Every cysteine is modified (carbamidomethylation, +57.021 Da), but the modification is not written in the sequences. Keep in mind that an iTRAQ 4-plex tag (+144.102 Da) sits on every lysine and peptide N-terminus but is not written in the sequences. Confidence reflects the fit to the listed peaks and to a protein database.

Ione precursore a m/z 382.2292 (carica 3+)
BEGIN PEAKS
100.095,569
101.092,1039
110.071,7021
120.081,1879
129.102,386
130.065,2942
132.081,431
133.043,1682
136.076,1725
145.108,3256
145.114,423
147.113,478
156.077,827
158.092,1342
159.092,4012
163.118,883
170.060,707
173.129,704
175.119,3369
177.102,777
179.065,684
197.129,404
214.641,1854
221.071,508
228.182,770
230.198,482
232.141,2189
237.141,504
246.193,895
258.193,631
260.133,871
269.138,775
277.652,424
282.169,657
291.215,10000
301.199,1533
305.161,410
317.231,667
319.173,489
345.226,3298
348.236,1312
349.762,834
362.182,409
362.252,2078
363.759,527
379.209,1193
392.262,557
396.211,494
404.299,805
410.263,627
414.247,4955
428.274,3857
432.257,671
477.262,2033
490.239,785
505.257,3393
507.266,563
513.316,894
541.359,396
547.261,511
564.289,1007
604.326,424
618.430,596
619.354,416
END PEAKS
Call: SICVIHK
Assignment confidence: 99%
Mods: only the fixed ones
Molecular formula: C45[13C]6H89N13[15N]2O12S
Calculated monoisotopic mass: 1143.6678 Da
Intensity explained: 44%
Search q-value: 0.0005
Taxon: Mus musculus
Measured neutral mass: 1143.666 Da
Marked peaks:
BEGIN PEAKS
100.095,569 [unknown]
101.092,1039 [unknown]
110.071,7021 [H immonium]
120.081,1879 [unknown]
129.102,386 [unknown]
130.065,2942 [unknown]
132.081,431 [unknown]
133.043,1682 [C(cam) immonium]
136.076,1725 [unknown]
145.108,3256 [cleaved tag]
145.114,423 [unknown]
147.113,478 [unknown]
156.077,827 [unknown]
158.092,1342 [unknown]
159.092,4012 [unknown]
163.118,883 [unknown]
170.060,707 [unknown]
173.129,704 [unknown]
175.119,3369 [unknown]
177.102,777 [unknown]
179.065,684 [unknown]
197.129,404 [unknown]
214.641,1854 [y2^2]
221.071,508 [unknown]
228.182,770 [unknown]
230.198,482 [unknown]
232.141,2189 [b1]
237.141,504 [unknown]
246.193,895 [unknown]
258.193,631 [unknown]
260.133,871 [unknown]
269.138,775 [unknown]
277.652,424 [unknown]
282.169,657 [unknown]
291.215,10000 [y1]
301.199,1533 [unknown]
305.161,410 [unknown]
317.231,667 [a2]
319.173,489 [unknown]
345.226,3298 [b2]
348.236,1312 [unknown]
349.762,834 [unknown]
362.182,409 [unknown]
362.252,2078 [unknown]
363.759,527 [unknown]
379.209,1193 [unknown]
392.262,557 [unknown]
396.211,494 [unknown]
404.299,805 [unknown]
410.263,627 [y2-H2O]
414.247,4955 [unknown]
428.274,3857 [y2]
432.257,671 [unknown]
477.262,2033 [a3]
490.239,785 [unknown]
505.257,3393 [b3]
507.266,563 [unknown]
513.316,894 [unknown]
541.359,396 [y3]
547.261,511 [unknown]
564.289,1007 [unknown]
604.326,424 [b4]
618.430,596 [unknown]
619.354,416 [unknown]
END PEAKS

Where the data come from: The sample was obtained from Mus musculus. Conditions of this sample: material: sperm; itraq mix: Cmtm4 knockout and wild type. Proteolysis was carried out with trypsin. Mass spectrometer used: Q Exactive.